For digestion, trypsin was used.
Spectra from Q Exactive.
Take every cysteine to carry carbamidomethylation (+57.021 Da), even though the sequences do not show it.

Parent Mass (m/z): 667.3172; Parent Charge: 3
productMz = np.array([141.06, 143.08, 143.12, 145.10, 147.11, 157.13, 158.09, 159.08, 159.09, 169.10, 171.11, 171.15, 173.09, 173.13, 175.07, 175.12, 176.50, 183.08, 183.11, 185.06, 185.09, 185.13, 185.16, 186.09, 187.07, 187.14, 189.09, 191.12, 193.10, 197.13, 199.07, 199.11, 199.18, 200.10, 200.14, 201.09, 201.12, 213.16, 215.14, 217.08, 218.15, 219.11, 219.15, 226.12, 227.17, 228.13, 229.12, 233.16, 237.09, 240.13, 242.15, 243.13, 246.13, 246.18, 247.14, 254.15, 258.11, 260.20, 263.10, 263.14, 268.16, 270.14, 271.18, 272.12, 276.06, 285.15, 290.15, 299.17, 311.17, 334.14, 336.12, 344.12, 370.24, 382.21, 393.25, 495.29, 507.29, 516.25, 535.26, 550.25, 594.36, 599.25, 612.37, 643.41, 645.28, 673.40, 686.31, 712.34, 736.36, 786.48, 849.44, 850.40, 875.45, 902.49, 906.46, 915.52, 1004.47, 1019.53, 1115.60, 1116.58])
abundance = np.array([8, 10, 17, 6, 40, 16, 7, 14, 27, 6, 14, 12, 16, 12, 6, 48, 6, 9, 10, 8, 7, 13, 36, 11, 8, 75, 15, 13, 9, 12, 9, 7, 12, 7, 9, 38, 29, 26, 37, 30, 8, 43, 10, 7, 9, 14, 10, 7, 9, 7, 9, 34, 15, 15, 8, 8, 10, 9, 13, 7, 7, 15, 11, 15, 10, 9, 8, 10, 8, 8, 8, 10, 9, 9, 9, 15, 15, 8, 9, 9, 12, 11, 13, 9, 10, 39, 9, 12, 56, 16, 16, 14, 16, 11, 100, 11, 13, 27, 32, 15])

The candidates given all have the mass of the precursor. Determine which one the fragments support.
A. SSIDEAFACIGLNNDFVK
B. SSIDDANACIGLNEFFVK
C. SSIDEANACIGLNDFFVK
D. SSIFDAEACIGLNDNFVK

(D)

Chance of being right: 0.99
Matched peaks:
- 147.11: y1+ +K
- 246.18: y2+ +V
- 393.25: y3+ +F
- 197.13: y3++
- 507.29: y4+ +N
- 254.15: y4++
- 736.36: y6+ +ND
- 849.44: y7+ +L
- 906.46: y8+ +G
- 175.07: b2+ +SS
- 550.25: b5+ +IFD
- 270.14: b3-H2O+